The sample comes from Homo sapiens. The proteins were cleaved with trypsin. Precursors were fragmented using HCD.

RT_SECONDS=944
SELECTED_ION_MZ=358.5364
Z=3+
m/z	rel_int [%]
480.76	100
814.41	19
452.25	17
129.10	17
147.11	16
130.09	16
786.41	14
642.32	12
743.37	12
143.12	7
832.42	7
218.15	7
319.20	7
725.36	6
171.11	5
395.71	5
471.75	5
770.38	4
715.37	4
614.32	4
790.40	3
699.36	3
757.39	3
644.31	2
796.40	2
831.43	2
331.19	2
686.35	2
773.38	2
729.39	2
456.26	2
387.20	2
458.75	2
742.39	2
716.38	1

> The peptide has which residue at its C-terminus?
Lysine, written K.

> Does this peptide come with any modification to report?
None.

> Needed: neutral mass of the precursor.
1072.587 Da = 3 × (m/z − 1.00728).

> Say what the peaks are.
147.11 is y(1) +K; 218.15 is y(2) +A; 319.20 is y(3) +T; 331.19 is y(6)^2+ +RGE; 790.40 is y(7) +E; 395.71 is y(7)^2+; 452.25 is y(8)^2+ +L; 480.76 is y(9)^2+ +G; 171.11 is b(2) +LG; 129.10 is y(1)-18; 130.09 is y(1)-17; 773.38 is y(7)-17; 471.75 is y(9)-18^2+; 143.12 is a(2); 456.26 is internal GLER

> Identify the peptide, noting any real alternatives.
1) LGLERGETAK (confident)

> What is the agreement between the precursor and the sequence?
theoretical_mz=358.5365; error=-0.3 ppm.

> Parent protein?
Secernin-1 (SCRN1, Q12765), residues 115 to 124.

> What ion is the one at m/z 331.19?
The annotation at m/z 331.19 is y(6)^2+, which stands for the last 6 residues (RGETAK), charge 2+.

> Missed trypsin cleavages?
1, C-terminal to R5.